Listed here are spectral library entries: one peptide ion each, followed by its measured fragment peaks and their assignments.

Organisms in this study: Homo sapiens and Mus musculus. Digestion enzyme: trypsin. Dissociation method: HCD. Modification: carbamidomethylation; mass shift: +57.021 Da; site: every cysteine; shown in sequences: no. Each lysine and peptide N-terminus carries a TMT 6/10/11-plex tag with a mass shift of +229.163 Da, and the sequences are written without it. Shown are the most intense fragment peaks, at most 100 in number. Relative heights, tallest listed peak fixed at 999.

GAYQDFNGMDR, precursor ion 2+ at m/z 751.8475
112.087:19 [imm(R-NH3)] 115.086:11 116.070:13 120.081:34 [imm(F)] 136.076:12 [imm(Y)]
140.082:15 157.108:10 [y1-H2O] 158.056:15 158.092:45 [y1-NH3] 175.119:383 [y1]
175.156:12 186.153:11 188.160:21 230.170:157 [cleaved tag] 235.108:12 [internal-AY]
244.093:11 [internal-QD] 254.161:32 255.110:13 255.145:80 259.197:22 [a1]
262.119:12 [internal-FN] 272.145:21 272.172:999 273.119:57 [y2-NH3] 287.192:67 [b1]
290.145:16 [y2] 303.223:12 319.141:14 [internal-FNG] 325.180:11 330.234:66 [a2]
331.219:31 357.156:11 358.229:108 [b2] 359.216:12 404.160:16 [y3-NH3]
407.156:10 [internal-YQD] 421.185:11 [y3] 446.245:148 461.180:21 [y4-NH3] 478.207:34 [y4]
493.297:43 [a3] 521.291:85 [b3] 531.334:11 538.318:16 541.759:34
559.328:58 575.224:30 [y5-NH3] 576.356:11 592.250:21 [y5] 621.355:20 [a4]
649.349:66 [b4] 659.391:22 687.386:90 692.392:17 711.423:12
722.296:19 [y6-NH3] 739.317:230 [y6] 742.844:18 [precursor-H2O^2+] 743.340:29 [precursor-NH3^2+] 744.411:22
747.349:15 [b5-NH3] 760.438:16 764.375:244 [b5] 770.422:30 788.433:78
837.319:11 [y7-NH3] 854.343:25 [y7] 873.521:10 883.480:23 901.516:35
911.443:35 [b6] 982.401:20 [y8] 1002.563:14 1025.484:31 [b7] 1057.555:12
1082.508:34 [b8] 1116.606:13 1145.462:27 [y9] 1187.606:10 1213.580:17
1214.600:21 1216.498:17 [y10] 1231.631:138 1273.524:34 1327.547:16
1328.558:55 1344.559:52 1345.563:114 1348.570:88
Confidence: 99%

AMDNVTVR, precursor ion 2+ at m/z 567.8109
110.071:275 112.087:48 [imm(R-NH3)] 114.103:28 116.070:39 120.080:39
136.075:88 136.218:27 140.503:31 149.295:94 156.077:69
158.092:176 [y1-NH3] 164.799:36 173.127:87 173.149:31 174.011:32
175.103:62 175.118:999 [y1] 176.159:50 184.109:34 186.152:39
188.159:57 201.122:62 204.852:31 230.148:50 230.169:620 [cleaved tag]
248.180:108 257.160:90 [y2-NH3] 262.152:57 273.211:98 [a1] 274.185:59 [y2]
290.144:117 301.207:142 [b1] 314.079:43 351.685:42 358.211:53 [y3-NH3]
359.214:63 375.235:59 [y3] 376.275:110 413.703:51 419.228:69
422.217:47 427.744:58 431.219:52 432.248:85 [b2] 440.267:43
467.222:58 474.225:46 474.303:52 [y4] 475.296:46 486.760:304
494.691:88 519.254:49 535.777:330 545.796:137 547.274:450 [b3]
588.346:469 [y5] 619.341:48 651.278:53 661.317:536 [b4] 669.374:66
703.363:69 732.386:122 [a5] 760.385:198 [b5] 817.411:115 834.415:140 [y7]
843.422:99 [b6-H2O] 854.478:54 861.428:180 [b6] 875.366:46 905.449:141
914.441:45 959.461:76 961.488:73 962.468:95 976.483:212
977.482:533 980.491:451 981.479:110
Confidence: 99%

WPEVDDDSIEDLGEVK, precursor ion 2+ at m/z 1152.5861
110.071:22 121.145:20 133.059:22 142.563:23 149.781:25
154.379:24 173.149:74 176.159:64 178.297:56 186.152:33
188.159:49 188.328:29 199.108:31 [internal-PE-CO] 227.102:94 [internal-PE] 230.170:999 [cleaved tag]
248.181:40 265.338:25 326.170:39 [internal-PEV] 376.276:307 [y1] 388.256:256 [a1]
416.250:432 [b1] 441.201:46 [internal-PEVD] 475.345:128 [y2] 604.388:51 [y3] 642.346:94 [b3]
661.410:128 [y4] 671.249:41 [internal-PEVDDD] 774.493:165 [y5] 847.471:31 856.447:42 [b5]
857.445:50 889.525:61 [y6] 938.473:30 972.484:30 1018.557:64 [y7]
1086.493:37 [b7] 1218.683:84 [y9] 1531.667:44 1564.777:43 1889.934:117
Confidence: 99%

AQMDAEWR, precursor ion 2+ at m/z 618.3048
110.071:78 112.086:61 [imm(R-NH3)] 120.079:75 156.076:49 158.091:122 [y1-NH3]
159.090:356 [imm(W)] 175.117:582 [y1] 175.154:46 178.299:79 188.158:83
227.100:39 229.106:48 230.167:652 [cleaved tag] 248.177:127 273.210:122 [a1]
301.204:197 [b1] 309.194:43 327.142:90 344.167:276 [y2-NH3] 352.195:82
361.194:999 [y2] 369.221:81 376.270:208 402.249:48 403.256:53
404.970:44 419.633:54 429.259:206 [b2] 473.324:76 482.302:227
501.315:97 533.281:47 544.355:76 546.371:87 560.298:85 [b3]
561.269:601 [y4] 570.320:41 577.325:63 578.307:41 584.332:174
585.335:294 587.363:193 597.327:109 598.329:238 603.344:65
609.323:53 609.792:66 [precursor-NH3^2+] 638.312:69 643.425:202 675.321:820 [b4]
685.339:229 686.360:111 687.377:52 688.369:51 723.095:61
746.357:286 [b5] 799.429:55 807.334:84 [y6] 847.403:281 [a6] 875.396:642 [b6]
935.401:99 [y7] 1006.425:113 1061.435:55 1077.453:194 1078.458:370
Confidence: 99%